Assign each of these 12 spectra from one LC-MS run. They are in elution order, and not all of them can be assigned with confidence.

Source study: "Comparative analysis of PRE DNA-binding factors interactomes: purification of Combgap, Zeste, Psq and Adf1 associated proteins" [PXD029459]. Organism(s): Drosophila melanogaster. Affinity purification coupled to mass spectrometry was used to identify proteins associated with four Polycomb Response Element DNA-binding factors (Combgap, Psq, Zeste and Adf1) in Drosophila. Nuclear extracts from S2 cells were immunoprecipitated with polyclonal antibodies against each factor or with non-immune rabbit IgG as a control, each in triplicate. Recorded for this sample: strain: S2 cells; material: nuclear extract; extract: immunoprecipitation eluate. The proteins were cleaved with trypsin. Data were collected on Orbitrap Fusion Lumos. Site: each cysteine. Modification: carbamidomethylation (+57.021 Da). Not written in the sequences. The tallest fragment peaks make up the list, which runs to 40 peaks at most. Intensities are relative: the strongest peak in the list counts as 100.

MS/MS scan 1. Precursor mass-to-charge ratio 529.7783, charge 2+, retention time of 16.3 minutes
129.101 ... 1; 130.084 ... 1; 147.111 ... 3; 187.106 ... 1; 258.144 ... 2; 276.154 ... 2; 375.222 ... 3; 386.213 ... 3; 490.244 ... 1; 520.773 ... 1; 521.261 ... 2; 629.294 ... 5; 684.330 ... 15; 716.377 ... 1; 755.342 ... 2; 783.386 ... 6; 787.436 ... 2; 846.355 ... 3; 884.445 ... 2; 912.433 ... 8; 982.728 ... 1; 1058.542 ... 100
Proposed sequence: RVSPEDVEK, probability 0.90
Elemental formula: C44H75N13O17
Backbone bonds with an ion: 4 of 8
From protein: Eukaryotic translation initiation factor 2 subunit 1 (eIF2alpha, P41374)
Protein positions: 88-96
Species: Drosophila melanogaster
Order taken from the database: R1-E5
Peak identities: [(147.111, "y1 +K"), (276.154, "y2 +E"), (375.222, "y3 +V"), (490.244, "y4 +D"), (684.330, "b6"), (783.386, "b7 +V"), (912.433, "b8 +E"), (129.101, "y1-H2O"), (130.084, "y1-NH3"), (258.144, "y2-H2O"), (884.445, "y8-H2O"), (520.773, "prec-H2O^2"), (521.261, "prec-NH3^2"), (1058.542, "prec")]

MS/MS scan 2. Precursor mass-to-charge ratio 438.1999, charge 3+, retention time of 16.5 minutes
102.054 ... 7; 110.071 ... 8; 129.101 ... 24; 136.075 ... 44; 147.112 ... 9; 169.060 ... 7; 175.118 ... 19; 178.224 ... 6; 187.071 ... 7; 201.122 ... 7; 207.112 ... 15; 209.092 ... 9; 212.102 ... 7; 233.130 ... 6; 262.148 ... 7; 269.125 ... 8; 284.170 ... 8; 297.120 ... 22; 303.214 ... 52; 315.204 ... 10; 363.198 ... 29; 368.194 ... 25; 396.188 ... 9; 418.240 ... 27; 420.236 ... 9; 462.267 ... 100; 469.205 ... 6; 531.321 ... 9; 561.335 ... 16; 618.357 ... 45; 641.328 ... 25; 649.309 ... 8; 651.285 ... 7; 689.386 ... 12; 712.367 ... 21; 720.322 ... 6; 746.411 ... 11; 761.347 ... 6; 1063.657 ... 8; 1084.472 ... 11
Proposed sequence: VEFGCAHEHAR, probability 0.65
Peak identities: [(175.118, "y1 +R"), (649.309, "y5"), (469.205, "y8^2 +GCA"), (1084.472, "y9 +F"), (201.122, "a2"), (102.054, "imm. E"), (110.071, "imm. H")]
Further peaks fit a co-eluting peptide: EGAGVVTSR/2 at m/z 438.23, with b2 187.071, y3 363.198, y4 462.267, y5 561.335, y6 618.357, y8 746.411

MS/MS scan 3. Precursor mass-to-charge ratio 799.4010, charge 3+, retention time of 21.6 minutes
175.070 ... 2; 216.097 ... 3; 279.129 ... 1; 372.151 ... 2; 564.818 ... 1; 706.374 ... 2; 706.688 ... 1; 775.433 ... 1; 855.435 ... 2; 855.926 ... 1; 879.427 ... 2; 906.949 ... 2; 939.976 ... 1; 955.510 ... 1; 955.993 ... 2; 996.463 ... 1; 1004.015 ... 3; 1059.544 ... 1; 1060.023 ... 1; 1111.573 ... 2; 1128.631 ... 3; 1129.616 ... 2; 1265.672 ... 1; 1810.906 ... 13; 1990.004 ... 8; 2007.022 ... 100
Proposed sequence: unidentified

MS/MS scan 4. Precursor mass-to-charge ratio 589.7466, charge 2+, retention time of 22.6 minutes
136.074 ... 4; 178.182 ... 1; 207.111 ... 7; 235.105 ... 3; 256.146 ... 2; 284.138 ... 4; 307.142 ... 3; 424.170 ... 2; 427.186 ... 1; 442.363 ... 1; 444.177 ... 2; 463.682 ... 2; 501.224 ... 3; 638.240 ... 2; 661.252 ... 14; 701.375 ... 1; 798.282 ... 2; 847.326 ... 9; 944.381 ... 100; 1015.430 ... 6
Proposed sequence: no confident match

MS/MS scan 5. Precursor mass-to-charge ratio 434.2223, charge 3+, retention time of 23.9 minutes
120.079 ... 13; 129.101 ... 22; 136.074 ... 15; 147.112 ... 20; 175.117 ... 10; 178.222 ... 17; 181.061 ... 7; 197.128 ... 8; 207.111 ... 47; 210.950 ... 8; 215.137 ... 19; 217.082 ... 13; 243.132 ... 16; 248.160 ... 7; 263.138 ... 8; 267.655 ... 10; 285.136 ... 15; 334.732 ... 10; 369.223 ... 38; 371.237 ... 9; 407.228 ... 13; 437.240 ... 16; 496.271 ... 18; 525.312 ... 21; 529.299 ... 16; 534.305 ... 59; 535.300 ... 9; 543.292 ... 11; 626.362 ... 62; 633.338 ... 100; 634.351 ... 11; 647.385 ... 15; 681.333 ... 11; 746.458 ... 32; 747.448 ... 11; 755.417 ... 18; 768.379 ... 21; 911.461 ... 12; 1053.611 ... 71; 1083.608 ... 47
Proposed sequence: unknown

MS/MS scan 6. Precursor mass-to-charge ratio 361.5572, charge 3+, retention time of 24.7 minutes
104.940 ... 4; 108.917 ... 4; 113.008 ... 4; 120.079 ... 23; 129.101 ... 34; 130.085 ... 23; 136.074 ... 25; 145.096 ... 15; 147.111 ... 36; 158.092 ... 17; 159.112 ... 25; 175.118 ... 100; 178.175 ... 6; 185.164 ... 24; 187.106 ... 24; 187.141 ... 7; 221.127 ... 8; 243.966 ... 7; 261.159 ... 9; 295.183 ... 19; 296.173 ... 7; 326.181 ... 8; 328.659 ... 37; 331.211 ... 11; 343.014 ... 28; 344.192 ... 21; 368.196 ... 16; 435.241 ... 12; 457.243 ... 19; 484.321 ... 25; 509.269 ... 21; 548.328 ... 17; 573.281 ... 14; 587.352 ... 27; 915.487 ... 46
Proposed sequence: no peptide assigned

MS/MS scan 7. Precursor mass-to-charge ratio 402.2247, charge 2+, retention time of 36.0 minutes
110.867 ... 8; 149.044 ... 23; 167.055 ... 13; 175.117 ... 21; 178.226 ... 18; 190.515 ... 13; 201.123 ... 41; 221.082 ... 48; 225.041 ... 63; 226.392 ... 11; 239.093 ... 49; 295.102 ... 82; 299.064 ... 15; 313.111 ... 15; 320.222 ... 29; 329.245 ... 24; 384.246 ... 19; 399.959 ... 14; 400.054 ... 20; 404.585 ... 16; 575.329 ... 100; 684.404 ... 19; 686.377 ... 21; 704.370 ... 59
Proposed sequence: no peptide assigned

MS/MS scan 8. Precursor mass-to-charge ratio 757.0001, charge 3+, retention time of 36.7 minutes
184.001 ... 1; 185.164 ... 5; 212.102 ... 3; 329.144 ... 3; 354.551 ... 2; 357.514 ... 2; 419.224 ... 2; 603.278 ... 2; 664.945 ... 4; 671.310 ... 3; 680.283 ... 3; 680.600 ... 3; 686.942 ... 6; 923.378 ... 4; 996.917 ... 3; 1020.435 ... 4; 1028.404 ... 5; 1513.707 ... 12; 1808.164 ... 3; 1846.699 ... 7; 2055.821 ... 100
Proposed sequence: unidentified

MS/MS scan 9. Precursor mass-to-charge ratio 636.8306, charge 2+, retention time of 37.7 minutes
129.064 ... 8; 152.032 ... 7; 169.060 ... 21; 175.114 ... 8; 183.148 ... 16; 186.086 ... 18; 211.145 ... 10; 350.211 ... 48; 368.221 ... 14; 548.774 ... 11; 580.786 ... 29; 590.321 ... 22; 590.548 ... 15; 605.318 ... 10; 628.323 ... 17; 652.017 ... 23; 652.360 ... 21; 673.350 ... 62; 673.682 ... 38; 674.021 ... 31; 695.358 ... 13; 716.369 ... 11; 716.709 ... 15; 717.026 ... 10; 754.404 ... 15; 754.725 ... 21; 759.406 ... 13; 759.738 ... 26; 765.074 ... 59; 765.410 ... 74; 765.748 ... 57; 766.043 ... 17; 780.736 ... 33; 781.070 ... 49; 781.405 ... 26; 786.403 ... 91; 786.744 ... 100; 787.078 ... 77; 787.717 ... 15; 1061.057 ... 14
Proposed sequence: no reliable match

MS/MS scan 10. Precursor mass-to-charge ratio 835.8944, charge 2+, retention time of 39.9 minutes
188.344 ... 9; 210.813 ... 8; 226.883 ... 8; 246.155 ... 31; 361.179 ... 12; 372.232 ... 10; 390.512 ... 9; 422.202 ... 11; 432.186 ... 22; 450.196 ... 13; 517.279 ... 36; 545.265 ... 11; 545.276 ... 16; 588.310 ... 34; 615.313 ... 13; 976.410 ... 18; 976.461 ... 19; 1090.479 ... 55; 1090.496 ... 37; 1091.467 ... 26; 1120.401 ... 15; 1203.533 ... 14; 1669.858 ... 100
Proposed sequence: EPGPSLNDCIAGVDAR, probability 0.90
Elemental formula: C68H111N21O26S
Backbone bonds with an ion: 6 of 15
From protein: Charged multivesicular body protein 5 (Vps60, Q9VVI9)
Protein positions: 12-27
Species: Drosophila melanogaster
Order taken from the database: E1-L6, D8-I10, G12-V13, A15-R16
Peak identities: [(246.155, "y2 +AR"), (361.179, "y3 +D"), (517.279, "y5 +GV"), (588.310, "y6 +A"), (976.461, "y9 +DCI"), (1090.496, "y10 +N"), (450.196, "b5-H2O")]

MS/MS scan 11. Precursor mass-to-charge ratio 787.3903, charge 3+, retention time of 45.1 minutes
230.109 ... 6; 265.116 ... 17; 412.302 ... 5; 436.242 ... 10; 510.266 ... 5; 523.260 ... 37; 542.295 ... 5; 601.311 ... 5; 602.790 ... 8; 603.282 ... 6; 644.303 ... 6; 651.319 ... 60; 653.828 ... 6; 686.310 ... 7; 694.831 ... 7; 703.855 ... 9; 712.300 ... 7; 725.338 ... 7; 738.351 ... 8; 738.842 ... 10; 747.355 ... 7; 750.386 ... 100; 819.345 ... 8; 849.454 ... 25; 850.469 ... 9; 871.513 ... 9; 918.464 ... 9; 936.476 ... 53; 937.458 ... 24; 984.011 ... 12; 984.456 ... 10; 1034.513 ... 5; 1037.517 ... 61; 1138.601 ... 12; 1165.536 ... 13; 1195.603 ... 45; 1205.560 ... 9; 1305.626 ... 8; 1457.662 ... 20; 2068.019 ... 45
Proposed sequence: unknown

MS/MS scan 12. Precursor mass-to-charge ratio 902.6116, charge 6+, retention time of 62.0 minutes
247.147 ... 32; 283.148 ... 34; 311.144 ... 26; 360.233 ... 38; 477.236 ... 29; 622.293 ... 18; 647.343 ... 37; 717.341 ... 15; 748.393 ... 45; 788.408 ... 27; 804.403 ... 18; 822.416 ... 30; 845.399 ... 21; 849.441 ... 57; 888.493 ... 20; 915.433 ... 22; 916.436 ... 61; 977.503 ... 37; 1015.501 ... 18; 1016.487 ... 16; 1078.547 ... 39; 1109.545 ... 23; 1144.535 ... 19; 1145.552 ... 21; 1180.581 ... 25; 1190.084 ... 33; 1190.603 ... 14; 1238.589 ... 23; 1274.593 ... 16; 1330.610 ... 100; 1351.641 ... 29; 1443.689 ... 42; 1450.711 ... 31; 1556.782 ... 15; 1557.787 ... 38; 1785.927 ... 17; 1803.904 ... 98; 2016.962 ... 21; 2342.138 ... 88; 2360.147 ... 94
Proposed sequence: no peptide assigned